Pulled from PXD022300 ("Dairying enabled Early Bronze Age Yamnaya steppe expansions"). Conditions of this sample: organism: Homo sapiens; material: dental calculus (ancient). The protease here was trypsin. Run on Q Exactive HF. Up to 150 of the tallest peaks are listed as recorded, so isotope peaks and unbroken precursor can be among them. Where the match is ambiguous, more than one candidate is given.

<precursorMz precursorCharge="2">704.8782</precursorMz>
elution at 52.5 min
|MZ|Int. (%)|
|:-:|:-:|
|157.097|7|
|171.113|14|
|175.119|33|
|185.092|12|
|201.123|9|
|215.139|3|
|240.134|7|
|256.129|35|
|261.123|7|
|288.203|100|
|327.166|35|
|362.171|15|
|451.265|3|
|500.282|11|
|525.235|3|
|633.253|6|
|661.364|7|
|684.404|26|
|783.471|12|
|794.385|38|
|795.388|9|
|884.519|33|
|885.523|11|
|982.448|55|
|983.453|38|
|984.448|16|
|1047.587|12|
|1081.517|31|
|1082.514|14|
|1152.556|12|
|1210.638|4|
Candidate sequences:
- TPYYTVIAPDLR (99%)
Modifications: none | Formula: C66H101N15O19 | Calculated mass: 1407.7398 Da | Share of listed intensity explained: 47% | Bonds covered: 8 of 11 | Observed mass: 1407.742 Da | Cleavage: one end was not made by the enzyme
Peak labels:
175.119: y1
288.203: y2
500.282: y4
684.404: y6
783.471: y7
884.519: y8
1047.587: y9
1210.638: y10
362.171: b3
525.235: b4
171.113: a2
201.123: int. TV
261.123: int. PY
885.523: y8 13C